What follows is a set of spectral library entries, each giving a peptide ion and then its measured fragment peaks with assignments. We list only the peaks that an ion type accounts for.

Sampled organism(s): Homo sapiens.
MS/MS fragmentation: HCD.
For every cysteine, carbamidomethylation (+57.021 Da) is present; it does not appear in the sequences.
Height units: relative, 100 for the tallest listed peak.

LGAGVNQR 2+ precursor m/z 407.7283
    129.065 / 2.73 int(GA)
    143.117 / 10.52 a2
    171.112 / 43.07 b2
    175.118 / 8.03 y1
    186.086 / 1.37 int(GAG)
    228.133 / 1.66 int(AGV)
    242.149 / 2.08 b3
    258.648 / 1.83 y4++
    285.154 / 2.30 int(GAGV)
    303.175 / 7.32 y2
    322.676 / 2.53 y6++
    398.725 / 2.21 precursor-H2O++
    400.192 / 9.25 y3-NH3
    417.218 / 42.24 y3
    516.286 / 15.32 y4
    573.308 / 65.43 y5
    627.324 / 2.70 y6-NH3
    644.344 / 48.00 y6
    684.340 / 8.44 y7-NH3
    701.365 / 100.00 y7
Certainty: 99%

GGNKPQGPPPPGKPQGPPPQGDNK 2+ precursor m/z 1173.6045
    129.103 / 27.94 y1-H2O
    226.119 / 39.75 int(PQ)
    243.145 / 8.99 y2-H2O
    283.140 / 14.55 int(PQG)
    339.178 / 7.62 b4-H2O
    340.162 / 15.73 b4-NH3
    357.189 / 9.79 b4
    433.204 / 8.67 y4
    454.241 / 10.63 b5
    574.335 / 14.10 int(PPPPGK)
    582.300 / 30.31 b6
    622.291 / 9.49 b7-NH3
    639.321 / 57.93 b7
    658.316 / 18.99 y6
    736.373 / 22.46 b8
    755.369 / 35.66 y7
    805.919 / 6.74 y16++
    833.427 / 18.11 b9
    852.422 / 47.70 y8
    854.446 / 16.92 y17++
    882.955 / 13.78 y18++
    909.443 / 45.01 y9
    930.478 / 10.22 b10
    957.505 / 13.53 b20++
    986.014 / 6.21 b21++
    986.511 / 13.83 y20-H2O++
    995.511 / 100.00 y20++
    1035.016 / 6.89 b22-NH3++
    1043.528 / 56.61 b22++
    1059.557 / 12.35 y21++
    1060.060 / 18.12 y21++ isotope
    1084.554 / 6.79 b12
    1100.549 / 14.00 b23++
    1101.050 / 22.14 b23++ isotope
    1116.579 / 14.32 y22++
    1117.536 / 8.14 y11-NH3
    1134.555 / 95.74 y11
    1164.600 / 28.84 precursor-H2O++
    1165.092 / 97.95 precursor-NH3++
    1195.628 / 6.12 b13-NH3
    1212.650 / 66.97 b13
    1262.650 / 6.37 y12
    1319.670 / 10.10 y13
    1416.726 / 18.52 y14
    1437.761 / 22.46 b15
    1494.781 / 27.37 b16
    1513.779 / 34.87 y15
    1591.841 / 11.10 b17
    1610.832 / 36.89 y16
    1689.881 / 7.28 y17-H2O
    1707.885 / 38.51 y17
    1764.906 / 20.57 y18
    1990.010 / 9.97 y20
Certainty: 99%

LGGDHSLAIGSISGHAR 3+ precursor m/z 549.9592
    110.072 / 21.84 immonium H
    143.118 / 3.71 a2
    171.113 / 3.85 b2
    173.129 / 14.70 int(SL-CO)
    175.119 / 12.68 y1
    192.111 / 4.39 y3++
    201.124 / 6.57 int(SL)
    209.104 / 3.75 int(HA)
    220.622 / 4.35 y4++
    246.157 / 5.46 y2
    264.139 / 10.65 y5++
    320.681 / 5.24 y6++
    353.158 / 2.87 int(SGHA)
    383.215 / 6.09 y3
    392.707 / 4.77 y8++
    440.237 / 26.34 y4
    480.220 / 3.96 b5
    509.260 / 3.36 y5-H2O
    510.243 / 6.25 y5-NH3
    527.269 / 100.00 y5
    539.258 / 2.97 a6
    567.254 / 9.35 b6
    640.353 / 18.36 y6
    652.339 / 4.36 a7
    662.325 / 7.42 b7-H2O
    680.337 / 12.90 b7
    723.380 / 9.25 a8
    727.385 / 18.90 y7
    733.364 / 9.96 b8-H2O
    751.374 / 57.71 b8
    766.399 / 6.38 y8-H2O
    784.406 / 59.81 y8
    864.458 / 12.51 b9
    897.496 / 6.87 y9
    921.481 / 9.41 b10
    968.528 / 4.28 y10
    990.502 / 18.01 b11-H2O
    1008.511 / 13.37 b11
Certainty: 99%

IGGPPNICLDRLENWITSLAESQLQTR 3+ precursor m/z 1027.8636
    309.155 / 5.71 int(PPN)
    404.222 / 5.99 y3
    517.310 / 10.26 y4
    519.255 / 11.17 b6-NH3
    536.279 / 11.52 b6
    645.370 / 4.03 y5
    718.379 / 4.06 b13++
    732.397 / 33.67 y6
    775.389 / 5.99 b14++
    775.891 / 10.44 b14++ isotope
    859.927 / 5.68 b15-NH3++
    861.443 / 50.98 y7
    868.432 / 14.43 b15++
    915.453 / 4.22 y8-NH3
    916.474 / 4.18 b16-NH3++
    924.966 / 3.97 b16++
    932.480 / 91.55 y8
    966.989 / 3.77 b17-NH3++
    1045.557 / 28.10 y9
    1080.556 / 9.99 y18++
    1132.595 / 43.73 y10
    1217.089 / 18.38 y20++
    1233.644 / 100.00 y11
    1273.680 / 3.94 y21++
    1274.144 / 4.89 b23-H2O++
    1330.695 / 4.08 y22++
    1346.726 / 23.62 y12
    1379.197 / 18.32 y23++
    1379.696 / 37.84 y23++ isotope
    1484.750 / 3.99 y26++
    1532.788 / 9.26 y13
    1549.762 / 5.91 b14
    1550.771 / 10.19 b14 isotope
    1735.846 / 3.92 b15
Certainty: 99%

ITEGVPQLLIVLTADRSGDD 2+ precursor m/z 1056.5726
    102.056 / 5.56 immonium E
    187.072 / 5.94 int(EG)
    187.143 / 15.11 a2
    197.128 / 18.91 b2-H2O
    198.123 / 4.66 int(PQ-CO)
    215.139 / 21.73 b2
    226.118 / 52.88 int(PQ)
    231.097 / 16.49 int(TE)
    254.149 / 8.04 int(GVP)
    288.118 / 30.47 int(TEG)
    326.171 / 6.57 b3-H2O
    339.202 / 44.09 int(PQL)
    387.186 / 21.01 int(TEGV)
    401.203 / 15.86 b4
    452.284 / 27.86 int(PQLL)
    472.275 / 23.49 a5
    500.267 / 7.34 b5
    549.223 / 21.31 y5
    565.368 / 15.25 int(PQLLI)
    664.439 / 7.32 int(PQLLIV)
    735.288 / 5.94 y7
    836.331 / 18.08 y8
    949.419 / 24.08 y9
    1048.490 / 50.93 y10
    1161.562 / 34.01 y11
    1274.655 / 26.07 y12
    1387.721 / 8.14 y13
    1497.806 / 7.29 y14-H2O
    1612.850 / 100.00 y15
Certainty: 99%

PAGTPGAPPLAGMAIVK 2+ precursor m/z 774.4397
    129.103 / 9.06 y1-H2O
    130.086 / 2.81 y1-NH3
    141.102 / 16.32 a2
    147.113 / 9.74 y1
    169.097 / 24.79 b2
    226.119 / 37.11 b3
    246.181 / 8.43 y2
    299.172 / 16.69 a4
    309.156 / 36.67 b4-H2O
    323.173 / 2.75 int(PGAP)
    327.167 / 59.42 b4
    424.217 / 4.86 b5
    463.229 / 2.98 b6-H2O
    498.799 / 20.92 y10++
    533.310 / 2.89 int(PGAPPL)
    534.267 / 38.43 b7-H2O
    552.284 / 9.83 b7
    611.357 / 18.58 y13++
    689.402 / 5.30 y7
    765.429 / 8.23 precursor-H2O++
    765.927 / 8.84 precursor-NH3++
    899.544 / 10.86 y9
    987.525 / 7.00 b12
    996.592 / 100.00 y10
    1067.631 / 5.48 y11
    1124.645 / 7.90 y12
    1221.707 / 99.90 y13
    1379.770 / 5.56 y15
Certainty: 99%